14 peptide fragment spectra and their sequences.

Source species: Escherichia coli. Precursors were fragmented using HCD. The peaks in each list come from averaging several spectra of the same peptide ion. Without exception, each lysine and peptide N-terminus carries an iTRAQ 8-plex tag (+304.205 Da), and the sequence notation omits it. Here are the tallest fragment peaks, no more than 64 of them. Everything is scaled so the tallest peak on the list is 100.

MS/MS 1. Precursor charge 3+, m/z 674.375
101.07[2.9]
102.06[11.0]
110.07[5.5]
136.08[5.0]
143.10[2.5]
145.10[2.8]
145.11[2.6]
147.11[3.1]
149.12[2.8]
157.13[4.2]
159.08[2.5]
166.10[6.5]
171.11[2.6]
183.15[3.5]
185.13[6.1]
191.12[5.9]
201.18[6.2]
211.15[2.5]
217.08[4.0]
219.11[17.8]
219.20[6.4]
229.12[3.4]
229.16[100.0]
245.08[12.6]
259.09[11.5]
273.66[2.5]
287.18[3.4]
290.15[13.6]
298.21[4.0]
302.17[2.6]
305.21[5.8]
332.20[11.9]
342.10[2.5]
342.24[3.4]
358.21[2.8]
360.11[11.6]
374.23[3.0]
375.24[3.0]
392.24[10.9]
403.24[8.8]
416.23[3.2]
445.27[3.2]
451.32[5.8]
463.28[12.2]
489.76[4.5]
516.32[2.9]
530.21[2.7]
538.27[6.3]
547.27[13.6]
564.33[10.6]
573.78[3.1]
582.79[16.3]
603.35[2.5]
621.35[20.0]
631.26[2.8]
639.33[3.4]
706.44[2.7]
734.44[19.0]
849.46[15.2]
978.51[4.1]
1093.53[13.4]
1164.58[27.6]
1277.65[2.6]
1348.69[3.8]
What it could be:
1) SATGLDEDALAFALLPL - 0.99
Chemical formula: C85[13C]7H149N20[15N]O29
Calculated monoisotopic mass: 2020.1035 Da
Backbone bonds with an ion: 13 of 16
Fragment ions:
| m/z | ion |
|---|---|
| 229.16 | y2 |
| 1164.58 | b9 |
| 621.35 | b4 |
| 734.44 | b5 |
| 219.11 | AF internal |
| 849.46 | b6 |
| 290.15 | AFA internal |
| 1093.53 | b8 |
| 245.08 | DE internal |
| 463.28 | b2 |
| 332.20 | LAF internal |
| 360.11 | DED internal |
| 102.06 | imm. E |
| 392.24 | b1 |
| 564.33 | b3 |
| 403.24 | ALAF internal |
| 185.13 | AL internal |
| 191.12 | AF-CO internal |
| 305.21 | cleaved tag |
| 157.13 | AL-CO internal |
| 978.51 | b7 |
| 298.21 | ALL internal |
| 217.08 | DE-CO internal |
| 1348.69 | b11 |
| 229.12 | LD internal |
| 342.24 | y3 |
| 445.27 | b2-H2O |
| 706.44 | a5 |
| 1277.65 | b10 |
| 171.11 | GL internal |
| 159.08 | TG internal |
| 342.10 | DED-H2O internal |
| 603.35 | b4-H2O |
| 211.15 | y2-H2O |

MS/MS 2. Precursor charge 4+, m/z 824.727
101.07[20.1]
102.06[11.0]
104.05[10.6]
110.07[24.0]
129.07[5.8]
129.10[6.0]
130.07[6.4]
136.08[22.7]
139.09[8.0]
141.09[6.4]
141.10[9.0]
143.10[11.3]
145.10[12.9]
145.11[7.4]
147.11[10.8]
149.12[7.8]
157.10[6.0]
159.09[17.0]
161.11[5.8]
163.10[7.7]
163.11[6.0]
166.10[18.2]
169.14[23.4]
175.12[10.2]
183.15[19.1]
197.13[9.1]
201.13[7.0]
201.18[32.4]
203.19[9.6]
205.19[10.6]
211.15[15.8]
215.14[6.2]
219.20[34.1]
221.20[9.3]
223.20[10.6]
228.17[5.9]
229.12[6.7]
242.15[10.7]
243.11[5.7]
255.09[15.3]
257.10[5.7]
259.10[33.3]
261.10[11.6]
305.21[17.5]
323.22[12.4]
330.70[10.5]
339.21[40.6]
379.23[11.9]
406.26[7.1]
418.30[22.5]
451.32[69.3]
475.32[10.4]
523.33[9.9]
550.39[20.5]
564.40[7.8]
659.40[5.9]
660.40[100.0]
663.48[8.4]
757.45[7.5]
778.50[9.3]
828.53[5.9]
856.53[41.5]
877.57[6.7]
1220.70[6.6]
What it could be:
1) LGANPVPLQLAIGAEEHFTGVVDLVK - 0.90
Chemical formula: C137[13C]14H247N37[15N]2O42
Calculated monoisotopic mass: 3294.8801 Da
Backbone bonds with an ion: 10 of 25
Fragment ions:
| m/z | ion |
|---|---|
| 660.40 | b4 |
| 451.32 | y1 |
| 856.53 | b6 |
| 339.21 | PLQ internal |
| 110.07 | imm. H |
| 418.30 | b1 |
| 550.39 | y2 |
| 101.07 | imm. Q |
| 305.21 | cleaved tag |
| 102.06 | imm. E |
| 242.15 | AIG internal |
| 475.32 | b2 |
| 523.33 | PLQLA internal |
| 778.50 | y4 |
| 663.48 | y3 |
| 757.45 | b5 |
| 877.57 | y5 |
| 1220.70 | y20 2+ |
| 828.53 | a6 |
| 243.11 | GAN internal |

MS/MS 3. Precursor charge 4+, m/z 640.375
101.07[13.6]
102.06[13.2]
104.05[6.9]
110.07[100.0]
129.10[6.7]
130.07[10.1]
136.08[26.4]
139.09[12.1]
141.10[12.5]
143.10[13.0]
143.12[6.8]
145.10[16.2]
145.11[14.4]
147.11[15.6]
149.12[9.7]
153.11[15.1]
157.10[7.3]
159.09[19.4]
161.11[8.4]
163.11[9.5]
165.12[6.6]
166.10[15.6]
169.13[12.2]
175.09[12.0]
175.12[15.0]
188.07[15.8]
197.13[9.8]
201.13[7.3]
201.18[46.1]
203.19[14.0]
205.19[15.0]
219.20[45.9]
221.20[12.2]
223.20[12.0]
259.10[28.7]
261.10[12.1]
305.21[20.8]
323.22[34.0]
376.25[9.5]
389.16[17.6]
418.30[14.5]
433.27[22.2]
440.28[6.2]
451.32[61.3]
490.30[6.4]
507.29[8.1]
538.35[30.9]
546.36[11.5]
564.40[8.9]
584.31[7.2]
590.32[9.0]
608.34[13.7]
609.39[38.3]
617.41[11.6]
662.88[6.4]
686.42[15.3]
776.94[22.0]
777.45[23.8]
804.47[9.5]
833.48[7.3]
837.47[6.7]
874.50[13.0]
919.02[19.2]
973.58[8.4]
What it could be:
1) QLAEQVLTHLDLNGIASK - 0.99
Chemical formula: C99[13C]14H192N30[15N]2O34
Calculated monoisotopic mass: 2557.4689 Da
Backbone bonds with an ion: 12 of 17
Fragment ions:
| m/z | ion |
|---|---|
| 110.07 | imm. H |
| 451.32 | y1 |
| 609.39 | y3 |
| 538.35 | y2 |
| 777.45 | b11 2+ isotope |
| 433.27 | b1 |
| 776.94 | b11 2+ |
| 305.21 | cleaved tag |
| 919.02 | b14 2+ |
| 101.07 | imm. Q |
| 102.06 | imm. E |
| 874.50 | b5 |
| 617.41 | b3 |
| 546.36 | b2 |
| 973.58 | b6 |
| 833.48 | b12 2+ |
| 662.88 | b9 2+ |

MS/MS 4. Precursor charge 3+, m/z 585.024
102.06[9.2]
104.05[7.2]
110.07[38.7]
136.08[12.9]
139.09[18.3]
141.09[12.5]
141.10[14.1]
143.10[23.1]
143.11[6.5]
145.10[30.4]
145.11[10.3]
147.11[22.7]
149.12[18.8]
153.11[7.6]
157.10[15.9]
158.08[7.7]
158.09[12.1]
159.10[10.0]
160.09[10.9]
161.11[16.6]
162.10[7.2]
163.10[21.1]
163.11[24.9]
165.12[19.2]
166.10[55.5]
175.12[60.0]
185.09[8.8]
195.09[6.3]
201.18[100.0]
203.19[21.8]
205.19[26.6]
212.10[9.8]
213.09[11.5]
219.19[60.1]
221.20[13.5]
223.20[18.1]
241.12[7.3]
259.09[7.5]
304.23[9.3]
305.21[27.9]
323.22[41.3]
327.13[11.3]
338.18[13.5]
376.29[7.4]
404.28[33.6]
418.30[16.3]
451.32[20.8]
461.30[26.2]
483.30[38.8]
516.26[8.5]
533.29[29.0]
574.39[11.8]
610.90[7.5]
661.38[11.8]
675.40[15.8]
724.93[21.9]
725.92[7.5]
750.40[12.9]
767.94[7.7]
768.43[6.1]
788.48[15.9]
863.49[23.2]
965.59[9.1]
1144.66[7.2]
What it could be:
1) VGLVDKPNFR - 0.99
Chemical formula: C66[13C]14H133N21[15N]2O20
Calculated monoisotopic mass: 1752.0508 Da
Backbone bonds with an ion: 6 of 9
Fragment ions:
| m/z | ion |
|---|---|
| 175.12 | y1 |
| 483.30 | y5 2+ |
| 404.28 | b1 |
| 533.29 | y4 |
| 305.21 | cleaved tag |
| 461.30 | b2 |
| 788.48 | b5 |
| 675.40 | y9 2+ |
| 158.09 | y1-NH3 |
| 574.39 | b3 |
| 965.59 | y5 |
| 516.26 | y4-NH3 |
| 610.90 | b6 2+ |
| 376.29 | a1 |

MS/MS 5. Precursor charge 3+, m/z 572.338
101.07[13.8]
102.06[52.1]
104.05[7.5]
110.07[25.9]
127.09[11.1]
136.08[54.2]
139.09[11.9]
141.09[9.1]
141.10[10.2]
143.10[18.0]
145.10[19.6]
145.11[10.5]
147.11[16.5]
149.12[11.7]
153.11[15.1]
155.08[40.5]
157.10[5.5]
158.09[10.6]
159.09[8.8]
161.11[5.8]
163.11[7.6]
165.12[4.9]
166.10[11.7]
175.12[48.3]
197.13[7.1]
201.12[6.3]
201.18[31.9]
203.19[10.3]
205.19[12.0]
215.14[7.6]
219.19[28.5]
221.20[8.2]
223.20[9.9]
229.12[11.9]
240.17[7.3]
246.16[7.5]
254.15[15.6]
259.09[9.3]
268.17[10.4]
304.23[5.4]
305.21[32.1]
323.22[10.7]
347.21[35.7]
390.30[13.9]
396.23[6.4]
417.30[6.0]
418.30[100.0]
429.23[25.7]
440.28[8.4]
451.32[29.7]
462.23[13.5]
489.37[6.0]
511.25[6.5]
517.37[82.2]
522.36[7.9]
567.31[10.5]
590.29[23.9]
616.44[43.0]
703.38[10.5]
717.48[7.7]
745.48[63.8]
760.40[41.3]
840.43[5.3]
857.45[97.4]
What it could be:
1) IVVELPGIQDTAR - 0.99
Chemical formula: C69[13C]7H131N20[15N]O23
Calculated monoisotopic mass: 1713.9932 Da
Backbone bonds with an ion: 12 of 12
Fragment ions:
| m/z | ion |
|---|---|
| 418.30 | b1 |
| 857.45 | y8 |
| 517.37 | b2 |
| 745.48 | b4 |
| 102.06 | imm. E |
| 175.12 | y1 |
| 616.44 | b3 |
| 760.40 | y7 |
| 155.08 | PG internal |
| 347.21 | y3 |
| 305.21 | cleaved tag |
| 429.23 | y8 2+ |
| 590.29 | y5 |
| 390.30 | a1 |
| 101.07 | imm. Q |
| 462.23 | y4 |
| 229.12 | VE internal |
| 127.09 | PG-CO internal |
| 158.09 | y1-NH3 |
| 703.38 | y6 |
| 268.17 | LPG internal |
| 717.48 | a4 |
| 246.16 | y2 |
| 511.25 | PGIQD internal |
| 396.23 | PGIQ internal |
| 201.12 | VE-CO internal |
| 489.37 | a2 |
| 840.43 | y8-NH3 |

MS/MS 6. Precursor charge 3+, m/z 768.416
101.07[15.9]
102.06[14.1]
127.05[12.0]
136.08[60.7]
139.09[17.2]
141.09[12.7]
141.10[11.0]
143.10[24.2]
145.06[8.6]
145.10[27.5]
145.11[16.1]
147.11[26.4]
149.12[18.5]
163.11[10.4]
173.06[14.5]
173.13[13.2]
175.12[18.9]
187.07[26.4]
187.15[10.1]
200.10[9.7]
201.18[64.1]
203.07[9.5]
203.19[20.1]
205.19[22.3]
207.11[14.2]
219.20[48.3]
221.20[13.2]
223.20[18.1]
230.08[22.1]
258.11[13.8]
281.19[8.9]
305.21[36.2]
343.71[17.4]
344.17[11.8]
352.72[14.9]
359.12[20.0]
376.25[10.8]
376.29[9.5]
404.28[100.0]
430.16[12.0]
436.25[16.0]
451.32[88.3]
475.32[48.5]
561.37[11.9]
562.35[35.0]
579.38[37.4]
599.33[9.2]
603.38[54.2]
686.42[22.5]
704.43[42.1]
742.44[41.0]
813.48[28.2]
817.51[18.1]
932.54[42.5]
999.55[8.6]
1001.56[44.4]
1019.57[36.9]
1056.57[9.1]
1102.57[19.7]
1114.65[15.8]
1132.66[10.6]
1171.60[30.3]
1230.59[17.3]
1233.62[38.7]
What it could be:
1) VAQTLDSIN(deam)GGEAYQK - 0.99
Chemical formula: C86[13C]14H163N25[15N]2O34
Calculated monoisotopic mass: 2302.2266 Da
Backbone bonds with an ion: 14 of 15
Fragment ions:
| m/z | ion |
|---|---|
| 404.28 | b1 |
| 451.32 | y1 |
| 136.08 | imm. Y |
| 603.38 | b3 |
| 475.32 | b2 |
| 1001.56 | b7-H2O |
| 932.54 | b6 |
| 704.43 | b4 |
| 742.44 | y3 |
| 579.38 | y2 |
| 1019.57 | b7 |
| 305.21 | cleaved tag |
| 562.35 | y2-NH3 |
| 1171.60 | y8 |
| 813.48 | y4 |
| 187.07 | GE internal |
| 686.42 | b4-H2O |
| 230.08 | N(deam)GG internal |
| 359.12 | N(deam)GGE internal |
| 817.51 | b5 |
| 101.07 | imm. Q |
| 1114.65 | b8-H2O |
| 173.06 | N(deam)G internal |
| 102.06 | imm. E |
| 258.11 | GEA internal |
| 561.37 | y2-H2O |
| 1132.66 | b8 |
| 200.10 | AQ internal |
| 203.07 | DS internal |
| 376.29 | a1 |
| 1056.57 | y7 |
| 145.06 | N(deam)G-CO internal |
| 999.55 | y6 |

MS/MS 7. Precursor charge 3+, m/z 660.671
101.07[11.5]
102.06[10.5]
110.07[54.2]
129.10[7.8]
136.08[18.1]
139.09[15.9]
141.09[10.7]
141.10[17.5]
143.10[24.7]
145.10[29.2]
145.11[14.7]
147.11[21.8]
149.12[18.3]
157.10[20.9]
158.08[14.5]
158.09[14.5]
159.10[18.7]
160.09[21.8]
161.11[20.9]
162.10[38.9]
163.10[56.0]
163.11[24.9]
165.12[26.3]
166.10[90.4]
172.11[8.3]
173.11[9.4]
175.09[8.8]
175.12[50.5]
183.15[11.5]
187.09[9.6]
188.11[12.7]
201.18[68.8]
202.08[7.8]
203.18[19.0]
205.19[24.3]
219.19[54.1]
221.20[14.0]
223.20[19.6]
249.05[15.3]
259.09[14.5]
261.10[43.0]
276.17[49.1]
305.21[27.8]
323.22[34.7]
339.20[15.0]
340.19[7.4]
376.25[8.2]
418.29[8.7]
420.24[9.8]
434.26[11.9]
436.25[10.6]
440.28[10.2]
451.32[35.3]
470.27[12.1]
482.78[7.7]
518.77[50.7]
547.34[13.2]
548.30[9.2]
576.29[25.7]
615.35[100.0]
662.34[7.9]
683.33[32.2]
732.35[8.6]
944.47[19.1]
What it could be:
1) SERFPN(deam)DVDPIETR - 0.90
Chemical formula: C78[13C]7H134N23[15N]O30
Calculated monoisotopic mass: 1978.9903 Da
Backbone bonds with an ion: 6 of 13
Fragment ions:
| m/z | ion |
|---|---|
| 615.35 | y5 |
| 518.77 | b6 2+ |
| 175.12 | y1 |
| 276.17 | y2 |
| 683.33 | b9 2+ |
| 305.21 | cleaved tag |
| 576.29 | b7 2+ |
| 944.47 | y8 |
| 339.20 | b3 2+ |
| 158.09 | y1-NH3 |
| 102.06 | imm. E |
| 340.19 | PIE internal |

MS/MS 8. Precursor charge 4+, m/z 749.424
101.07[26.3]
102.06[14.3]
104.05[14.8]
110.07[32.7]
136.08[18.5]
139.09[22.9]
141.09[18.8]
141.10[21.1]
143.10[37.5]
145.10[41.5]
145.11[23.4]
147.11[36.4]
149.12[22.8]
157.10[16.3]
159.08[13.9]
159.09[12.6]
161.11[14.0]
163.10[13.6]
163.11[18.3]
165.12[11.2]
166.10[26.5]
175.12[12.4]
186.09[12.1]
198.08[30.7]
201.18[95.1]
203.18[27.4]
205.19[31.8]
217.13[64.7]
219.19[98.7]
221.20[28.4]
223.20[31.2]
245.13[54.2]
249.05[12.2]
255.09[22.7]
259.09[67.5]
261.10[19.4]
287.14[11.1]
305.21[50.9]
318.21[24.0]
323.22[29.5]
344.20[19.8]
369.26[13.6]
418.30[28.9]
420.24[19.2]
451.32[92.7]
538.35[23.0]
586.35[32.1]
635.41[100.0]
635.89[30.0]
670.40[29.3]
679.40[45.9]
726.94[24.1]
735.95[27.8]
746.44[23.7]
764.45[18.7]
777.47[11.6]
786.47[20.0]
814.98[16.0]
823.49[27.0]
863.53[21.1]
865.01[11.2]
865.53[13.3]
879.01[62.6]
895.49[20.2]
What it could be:
1) KFTGEVSLTGQPFVMEPSK - 0.99
Chemical formula: C115[13C]21H220N31[15N]3O38S
Calculated monoisotopic mass: 2993.6664 Da
Backbone bonds with an ion: 13 of 18
Fragment ions:
| m/z | ion |
|---|---|
| 635.41 | y3 |
| 451.32 | y1 |
| 879.01 | b11 2+ |
| 305.21 | cleaved tag |
| 679.40 | b7 2+ |
| 586.35 | b5 2+ |
| 635.89 | b6 2+ |
| 670.40 | b7-H2O 2+ |
| 735.95 | b8 2+ |
| 101.07 | imm. Q |
| 726.94 | b8-H2O 2+ |
| 318.21 | y3 2+ |
| 746.44 | y4-H2O |
| 538.35 | y2 |
| 895.49 | y5 |
| 786.47 | b9 2+ |
| 344.20 | PFV internal |
| 764.45 | y4 |
| 814.98 | b10 2+ |
| 104.05 | imm. M |
| 102.06 | imm. E |
| 369.26 | b1 2+ |
| 777.47 | b9-H2O 2+ |
| 287.14 | TGQ internal |

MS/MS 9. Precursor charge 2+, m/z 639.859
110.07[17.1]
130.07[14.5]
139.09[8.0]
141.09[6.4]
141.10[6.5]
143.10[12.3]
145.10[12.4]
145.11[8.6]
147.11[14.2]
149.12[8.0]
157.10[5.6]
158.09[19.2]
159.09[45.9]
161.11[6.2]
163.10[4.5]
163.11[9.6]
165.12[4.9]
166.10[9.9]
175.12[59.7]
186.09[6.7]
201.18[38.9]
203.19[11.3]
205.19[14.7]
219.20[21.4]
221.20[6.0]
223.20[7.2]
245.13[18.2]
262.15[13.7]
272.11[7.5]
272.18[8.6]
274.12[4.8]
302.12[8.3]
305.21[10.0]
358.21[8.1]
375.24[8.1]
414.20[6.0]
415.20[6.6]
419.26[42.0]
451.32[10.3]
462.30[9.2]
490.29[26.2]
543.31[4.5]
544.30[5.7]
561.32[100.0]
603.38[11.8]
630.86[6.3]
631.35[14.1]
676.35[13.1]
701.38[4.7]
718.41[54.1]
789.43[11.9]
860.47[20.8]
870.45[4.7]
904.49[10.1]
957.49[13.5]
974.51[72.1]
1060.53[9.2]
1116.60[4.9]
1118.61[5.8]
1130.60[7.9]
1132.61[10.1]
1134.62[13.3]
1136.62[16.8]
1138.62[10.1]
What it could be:
1) NAIDWLSR - 0.99
Chemical formula: C50[13C]7H91N16[15N]O16
Calculated monoisotopic mass: 1277.7035 Da
Backbone bonds with an ion: 7 of 7
Fragment ions:
| m/z | ion |
|---|---|
| 561.32 | y4 |
| 175.12 | y1 |
| 718.41 | b4 |
| 159.09 | imm. W |
| 419.26 | b1 |
| 490.29 | b2 |
| 860.47 | y7 |
| 158.09 | y1-NH3 |
| 245.13 | y2-NH3 |
| 631.35 | p-NH3 2+ |
| 262.15 | y2 |
| 676.35 | y5 |
| 789.43 | y6 |
| 603.38 | b3 |
| 904.49 | b5 |
| 305.21 | cleaved tag |
| 462.30 | a2 |
| 302.12 | DW internal |
| 375.24 | y3 |
| 358.21 | y3-NH3 |
| 415.20 | IDW internal |
| 630.86 | p-H2O 2+ |
| 544.30 | y4-NH3 |
| 274.12 | DW-CO internal |
| 701.38 | b4-NH3 |
| 543.31 | y4-H2O |

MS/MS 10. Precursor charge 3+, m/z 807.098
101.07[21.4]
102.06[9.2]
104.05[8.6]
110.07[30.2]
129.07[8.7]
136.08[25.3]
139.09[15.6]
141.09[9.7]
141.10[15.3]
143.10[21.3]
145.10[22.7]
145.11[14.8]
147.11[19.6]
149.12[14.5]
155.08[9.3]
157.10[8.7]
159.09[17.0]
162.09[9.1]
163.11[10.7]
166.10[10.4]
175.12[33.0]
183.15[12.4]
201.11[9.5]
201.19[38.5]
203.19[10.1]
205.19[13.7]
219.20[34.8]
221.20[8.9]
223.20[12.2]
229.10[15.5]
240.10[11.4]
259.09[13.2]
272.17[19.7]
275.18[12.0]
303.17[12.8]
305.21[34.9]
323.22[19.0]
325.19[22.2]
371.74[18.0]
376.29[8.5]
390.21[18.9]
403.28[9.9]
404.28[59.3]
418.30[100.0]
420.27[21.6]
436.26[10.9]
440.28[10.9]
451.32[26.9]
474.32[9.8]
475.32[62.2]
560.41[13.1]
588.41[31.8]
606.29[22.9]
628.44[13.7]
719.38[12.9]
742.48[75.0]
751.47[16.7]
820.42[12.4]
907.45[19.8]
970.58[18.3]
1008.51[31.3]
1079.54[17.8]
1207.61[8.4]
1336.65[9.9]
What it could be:
1) LPLNPMIEQATSTLSESQR - 0.99
Chemical formula: C96[13C]7H175N28[15N]O35S
Calculated monoisotopic mass: 2418.2731 Da
Backbone bonds with an ion: 14 of 18
Fragment ions:
| m/z | ion |
|---|---|
| 418.30 | b1 |
| 742.48 | b4 |
| 305.21 | cleaved tag |
| 175.12 | y1 |
| 1008.51 | y9 |
| 606.29 | y5 |
| 325.19 | PLN internal |
| 101.07 | imm. Q |
| 907.45 | y8 |
| 390.21 | y3 |
| 970.58 | b6 |
| 1079.54 | y10 |
| 628.44 | b3 |
| 719.38 | y6 |
| 820.42 | y7 |
| 1336.65 | y12 |
| 102.06 | imm. E |
| 104.05 | imm. M |
| 1207.61 | y11 |

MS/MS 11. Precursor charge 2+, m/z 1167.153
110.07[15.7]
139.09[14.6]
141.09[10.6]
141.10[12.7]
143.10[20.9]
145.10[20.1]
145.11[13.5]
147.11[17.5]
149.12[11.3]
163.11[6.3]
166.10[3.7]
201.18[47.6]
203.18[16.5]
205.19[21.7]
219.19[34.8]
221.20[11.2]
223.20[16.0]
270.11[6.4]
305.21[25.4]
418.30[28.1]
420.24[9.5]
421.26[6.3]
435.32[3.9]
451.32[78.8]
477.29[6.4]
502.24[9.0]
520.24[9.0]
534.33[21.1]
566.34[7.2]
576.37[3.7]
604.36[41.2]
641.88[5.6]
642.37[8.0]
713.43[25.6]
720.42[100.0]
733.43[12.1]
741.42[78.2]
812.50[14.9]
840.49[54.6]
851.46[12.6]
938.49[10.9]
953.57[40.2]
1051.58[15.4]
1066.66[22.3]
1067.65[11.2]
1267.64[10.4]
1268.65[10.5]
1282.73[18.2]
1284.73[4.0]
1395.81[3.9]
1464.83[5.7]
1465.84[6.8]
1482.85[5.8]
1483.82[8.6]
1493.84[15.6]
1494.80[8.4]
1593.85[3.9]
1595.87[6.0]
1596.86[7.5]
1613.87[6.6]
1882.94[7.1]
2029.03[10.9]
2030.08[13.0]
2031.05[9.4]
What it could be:
1) LDAHVLITDLSMPGDK - 0.99
Chemical formula: C89[13C]14H173N25[15N]2O31S
Calculated monoisotopic mass: 2332.2922 Da
Backbone bonds with an ion: 12 of 15
Fragment ions:
| m/z | ion |
|---|---|
| 720.42 | y4 |
| 451.32 | y1 |
| 741.42 | b4 |
| 840.49 | b5 |
| 604.36 | b3 |
| 953.57 | b6 |
| 418.30 | b1 |
| 713.43 | a4 |
| 305.21 | cleaved tag |
| 1066.66 | b7 |
| 1282.73 | b9 |
| 110.07 | imm. H |
| 1493.84 | y11 |
| 1051.58 | y7 |
| 812.50 | a5 |
| 851.46 | y5 |
| 1067.65 | b7 isotope |
| 938.49 | y6 |
| 1268.65 | y9 isotope |
| 1267.64 | y9 |
| 642.37 | b9 2+ isotope |
| 1596.86 | b12-H2O isotope |
| 566.34 | y2 |
| 1882.94 | b15 |
| 1465.84 | b11-H2O isotope |
| 1613.87 | b12 |
| 270.11 | PGD internal |
| 421.26 | AHVL internal |
| 1595.87 | b12-H2O |
| 1482.85 | b11 |
| 1464.83 | b11-H2O |
| 641.88 | b9 2+ |
| 1395.81 | b10 |
| 576.37 | a3 |

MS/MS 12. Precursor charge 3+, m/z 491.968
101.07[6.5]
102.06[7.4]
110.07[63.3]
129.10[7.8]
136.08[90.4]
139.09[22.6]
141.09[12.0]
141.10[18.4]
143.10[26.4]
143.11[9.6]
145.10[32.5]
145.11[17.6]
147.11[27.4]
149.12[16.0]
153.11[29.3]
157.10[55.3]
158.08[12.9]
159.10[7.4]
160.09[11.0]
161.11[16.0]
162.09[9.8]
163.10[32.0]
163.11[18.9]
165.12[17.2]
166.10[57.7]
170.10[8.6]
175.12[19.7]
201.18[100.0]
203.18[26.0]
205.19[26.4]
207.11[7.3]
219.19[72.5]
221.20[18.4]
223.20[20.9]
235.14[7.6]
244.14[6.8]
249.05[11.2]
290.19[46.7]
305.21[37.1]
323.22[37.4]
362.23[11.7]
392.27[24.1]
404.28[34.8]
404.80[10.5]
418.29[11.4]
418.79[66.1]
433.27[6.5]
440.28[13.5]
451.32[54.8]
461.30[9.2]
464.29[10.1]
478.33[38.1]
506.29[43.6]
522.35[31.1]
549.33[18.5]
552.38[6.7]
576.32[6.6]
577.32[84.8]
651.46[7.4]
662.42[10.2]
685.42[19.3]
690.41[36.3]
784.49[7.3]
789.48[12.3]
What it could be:
1) SNAIVYAK - 0.99
Chemical formula: C53[13C]14H112N16[15N]2O18
Calculated monoisotopic mass: 1472.8812 Da
Backbone bonds with an ion: 6 of 7
Fragment ions:
| m/z | ion |
|---|---|
| 136.08 | imm. Y |
| 577.32 | b3 |
| 451.32 | y1 |
| 506.29 | b2 |
| 305.21 | cleaved tag |
| 690.41 | b4 |
| 522.35 | y2 |
| 685.42 | y3 |
| 549.33 | a3 |
| 789.48 | b5 |
| 662.42 | a4 |
| 784.49 | y4 |

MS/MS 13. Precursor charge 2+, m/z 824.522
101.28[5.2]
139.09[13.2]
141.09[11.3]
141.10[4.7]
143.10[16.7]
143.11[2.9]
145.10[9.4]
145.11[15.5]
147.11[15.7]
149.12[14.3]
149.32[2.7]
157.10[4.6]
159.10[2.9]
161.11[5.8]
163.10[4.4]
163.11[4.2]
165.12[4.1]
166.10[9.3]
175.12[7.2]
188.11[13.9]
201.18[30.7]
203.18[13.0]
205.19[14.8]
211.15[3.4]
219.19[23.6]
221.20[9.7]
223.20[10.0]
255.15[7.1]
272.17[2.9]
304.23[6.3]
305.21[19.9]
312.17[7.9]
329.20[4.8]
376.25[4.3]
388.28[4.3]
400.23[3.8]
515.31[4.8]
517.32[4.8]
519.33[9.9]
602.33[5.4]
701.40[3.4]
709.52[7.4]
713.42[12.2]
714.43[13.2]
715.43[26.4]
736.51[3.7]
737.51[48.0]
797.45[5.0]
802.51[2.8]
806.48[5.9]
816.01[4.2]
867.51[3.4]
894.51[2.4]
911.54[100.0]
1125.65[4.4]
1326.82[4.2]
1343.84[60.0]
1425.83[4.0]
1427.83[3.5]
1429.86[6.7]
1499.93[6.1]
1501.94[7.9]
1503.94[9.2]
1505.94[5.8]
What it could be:
1) KPLVTTAGPR - 0.99
Chemical formula: C60[13C]14H130N20[15N]2O19
Calculated monoisotopic mass: 1647.0293 Da
Backbone bonds with an ion: 7 of 9
Fragment ions:
| m/z | ion |
|---|---|
| 911.54 | y9 |
| 737.51 | b1 |
| 305.21 | cleaved tag |
| 312.17 | y3-NH3 |
| 709.52 | a1 |
| 175.12 | y1 |
| 255.15 | y2-NH3 |
| 602.33 | y6 |
| 797.45 | y8-NH3 |
| 329.20 | y3 |
| 816.01 | p-NH3 2+ |
| 400.23 | y4 |
| 701.40 | y7 |
| 272.17 | y2 |
| 894.51 | y9-NH3 |

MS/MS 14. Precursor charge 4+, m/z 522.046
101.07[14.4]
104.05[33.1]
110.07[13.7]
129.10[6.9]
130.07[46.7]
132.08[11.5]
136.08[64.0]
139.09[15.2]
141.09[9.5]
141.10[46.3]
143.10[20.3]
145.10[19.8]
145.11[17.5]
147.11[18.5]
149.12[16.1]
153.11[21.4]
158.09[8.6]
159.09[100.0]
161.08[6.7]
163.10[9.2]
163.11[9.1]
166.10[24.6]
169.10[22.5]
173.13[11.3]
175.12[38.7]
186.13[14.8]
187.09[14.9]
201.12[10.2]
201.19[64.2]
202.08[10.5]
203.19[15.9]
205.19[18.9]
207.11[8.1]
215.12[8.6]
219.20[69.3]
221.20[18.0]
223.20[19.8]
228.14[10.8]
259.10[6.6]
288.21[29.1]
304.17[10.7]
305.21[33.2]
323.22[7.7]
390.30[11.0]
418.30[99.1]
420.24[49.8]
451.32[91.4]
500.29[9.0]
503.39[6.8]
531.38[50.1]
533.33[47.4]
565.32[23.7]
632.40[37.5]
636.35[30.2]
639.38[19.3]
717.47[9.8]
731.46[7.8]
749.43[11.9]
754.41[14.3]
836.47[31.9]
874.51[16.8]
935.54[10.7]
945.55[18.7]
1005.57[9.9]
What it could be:
1) LLWSSNLNVDGMK - 0.99
Chemical formula: C79[13C]14H153N23[15N]2O26S
Calculated monoisotopic mass: 2084.1550 Da
Backbone bonds with an ion: 7 of 12
Fragment ions:
| m/z | ion |
|---|---|
| 159.09 | imm. W |
| 418.30 | b1 |
| 451.32 | y1 |
| 531.38 | b2 |
| 305.21 | cleaved tag |
| 104.05 | imm. M |
| 639.38 | y3 |
| 754.41 | y4 |
| 390.30 | a1 |
| 1005.57 | b6 |
| 717.47 | b3 |
| 503.39 | a2 |